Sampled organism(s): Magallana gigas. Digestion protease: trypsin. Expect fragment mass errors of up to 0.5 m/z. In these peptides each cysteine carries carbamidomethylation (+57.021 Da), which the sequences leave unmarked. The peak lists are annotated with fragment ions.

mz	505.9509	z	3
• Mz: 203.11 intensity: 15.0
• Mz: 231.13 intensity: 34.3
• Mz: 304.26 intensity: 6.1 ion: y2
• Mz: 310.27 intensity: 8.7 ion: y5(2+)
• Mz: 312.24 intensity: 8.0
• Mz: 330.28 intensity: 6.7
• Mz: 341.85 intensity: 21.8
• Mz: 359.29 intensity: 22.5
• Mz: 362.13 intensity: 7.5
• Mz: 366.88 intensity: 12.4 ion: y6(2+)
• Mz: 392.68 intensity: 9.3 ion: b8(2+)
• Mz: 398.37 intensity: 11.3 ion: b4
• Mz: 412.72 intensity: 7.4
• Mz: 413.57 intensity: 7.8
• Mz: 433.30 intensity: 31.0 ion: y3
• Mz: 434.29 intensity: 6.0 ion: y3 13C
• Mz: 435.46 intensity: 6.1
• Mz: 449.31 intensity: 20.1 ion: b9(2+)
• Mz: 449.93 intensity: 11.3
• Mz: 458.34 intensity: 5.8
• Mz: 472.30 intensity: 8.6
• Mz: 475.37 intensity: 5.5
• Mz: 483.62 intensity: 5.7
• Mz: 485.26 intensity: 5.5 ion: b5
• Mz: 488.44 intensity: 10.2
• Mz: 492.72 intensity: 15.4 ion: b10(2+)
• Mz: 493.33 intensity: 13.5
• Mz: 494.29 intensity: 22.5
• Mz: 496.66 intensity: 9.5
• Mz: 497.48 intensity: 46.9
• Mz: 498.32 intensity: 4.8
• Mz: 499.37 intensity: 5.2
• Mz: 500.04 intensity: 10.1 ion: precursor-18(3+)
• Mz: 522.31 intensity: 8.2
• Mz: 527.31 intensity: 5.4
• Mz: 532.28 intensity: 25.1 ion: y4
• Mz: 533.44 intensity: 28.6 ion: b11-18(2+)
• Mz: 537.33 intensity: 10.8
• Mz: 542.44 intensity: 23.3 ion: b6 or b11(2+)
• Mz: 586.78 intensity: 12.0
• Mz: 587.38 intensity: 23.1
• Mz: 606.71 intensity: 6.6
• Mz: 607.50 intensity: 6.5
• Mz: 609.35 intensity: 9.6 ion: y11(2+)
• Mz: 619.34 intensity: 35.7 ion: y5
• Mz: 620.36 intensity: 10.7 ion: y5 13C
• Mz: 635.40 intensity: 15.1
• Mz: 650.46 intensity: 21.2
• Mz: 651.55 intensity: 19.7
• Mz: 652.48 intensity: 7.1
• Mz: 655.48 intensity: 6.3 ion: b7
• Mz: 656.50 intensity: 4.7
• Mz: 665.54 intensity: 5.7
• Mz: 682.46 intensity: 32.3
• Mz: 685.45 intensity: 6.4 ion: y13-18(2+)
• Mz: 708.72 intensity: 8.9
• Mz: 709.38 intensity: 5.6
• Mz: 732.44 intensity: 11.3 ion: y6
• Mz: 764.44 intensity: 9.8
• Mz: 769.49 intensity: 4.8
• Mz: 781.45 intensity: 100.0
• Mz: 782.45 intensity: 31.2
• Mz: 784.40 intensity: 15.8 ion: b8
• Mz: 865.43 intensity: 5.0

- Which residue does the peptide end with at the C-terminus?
  R (arginine).

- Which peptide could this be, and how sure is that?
  1) KVAVSGIELSVEER (prob. 0.99)

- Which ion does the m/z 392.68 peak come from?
  m/z: 392.68 | Ion: b8(2+) | Description: the first 8 residues (KVAVSGIE), charge 2+

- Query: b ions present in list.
  b4, b5, b7, b8, b9 and b10.

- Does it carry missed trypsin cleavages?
  1 missed: after K1.

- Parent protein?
  14-3-3 protein epsilon (CGI_10024268, K1R5F2), residues 29 to 42.